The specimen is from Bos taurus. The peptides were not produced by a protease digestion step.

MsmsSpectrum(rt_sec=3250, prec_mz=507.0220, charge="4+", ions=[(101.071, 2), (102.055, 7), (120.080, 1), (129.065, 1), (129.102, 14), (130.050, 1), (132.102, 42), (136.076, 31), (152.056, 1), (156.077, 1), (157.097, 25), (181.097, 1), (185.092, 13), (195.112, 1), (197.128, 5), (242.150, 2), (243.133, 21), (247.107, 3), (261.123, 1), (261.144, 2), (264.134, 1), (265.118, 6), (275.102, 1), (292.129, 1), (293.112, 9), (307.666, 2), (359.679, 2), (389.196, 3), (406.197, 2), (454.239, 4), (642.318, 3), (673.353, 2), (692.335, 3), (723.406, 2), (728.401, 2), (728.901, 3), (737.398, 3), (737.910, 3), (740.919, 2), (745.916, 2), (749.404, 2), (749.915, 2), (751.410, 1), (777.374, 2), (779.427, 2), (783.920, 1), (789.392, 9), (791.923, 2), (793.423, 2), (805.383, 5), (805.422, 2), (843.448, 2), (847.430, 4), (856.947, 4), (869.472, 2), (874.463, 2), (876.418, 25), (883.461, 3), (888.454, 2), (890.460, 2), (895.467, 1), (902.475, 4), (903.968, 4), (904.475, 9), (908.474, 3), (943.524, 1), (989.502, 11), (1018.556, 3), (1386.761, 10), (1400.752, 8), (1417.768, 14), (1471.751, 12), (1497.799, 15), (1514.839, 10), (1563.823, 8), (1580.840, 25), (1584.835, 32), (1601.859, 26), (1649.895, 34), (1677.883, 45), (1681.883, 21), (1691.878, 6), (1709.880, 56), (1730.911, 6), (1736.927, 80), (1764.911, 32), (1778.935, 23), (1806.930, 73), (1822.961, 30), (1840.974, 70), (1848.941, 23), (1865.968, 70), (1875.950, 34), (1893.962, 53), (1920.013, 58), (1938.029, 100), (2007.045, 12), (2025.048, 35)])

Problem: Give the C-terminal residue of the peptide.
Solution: It is leucine or isoleucine (L/I).

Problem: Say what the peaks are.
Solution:
- 132.102: y1
- 261.144: y2
- 908.474: y7
- 1840.974: y15
- 1938.029: y16
- 185.092: b2
- 642.318: b6
- 805.383: b7
- 876.418: b8
- 989.502: b9
- 454.239: b12+++
- 737.398: b13++
- 1601.859: b14
- 1764.911: b15
- 1893.962: b16
- 243.133: y2-H2O
- 406.197: y3-H2O
- 890.460: y7-H2O
- 1018.556: y8-H2O
- 1736.927: y14-NH3
- 1822.961: y15-H2O
- 1920.013: y16-H2O
- 728.401: b13-H2O++
- 1584.835: b14-NH3
- 1875.950: b16-H2O
- 157.097: a2
- 1865.968: a16
- 2025.048: precursor
- 242.150: LQ internal
- 264.134: QY-CO internal
- 265.118: YE-CO internal
- 275.102: YE-H2O internal
- 292.129: QY internal
- 293.112: YE internal
- 101.071: immonium Q
- 102.055: immonium E
- 136.076: immonium Y
- 728.901: b13-H2O++ isotope

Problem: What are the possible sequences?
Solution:
#1 SPSDRVYALKDKLQYEL (confident)

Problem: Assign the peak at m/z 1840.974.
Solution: m/z 1840.974 is identified as y15, representing the last 15 residues (SDRVYALKDKLQYEL), charge 1+.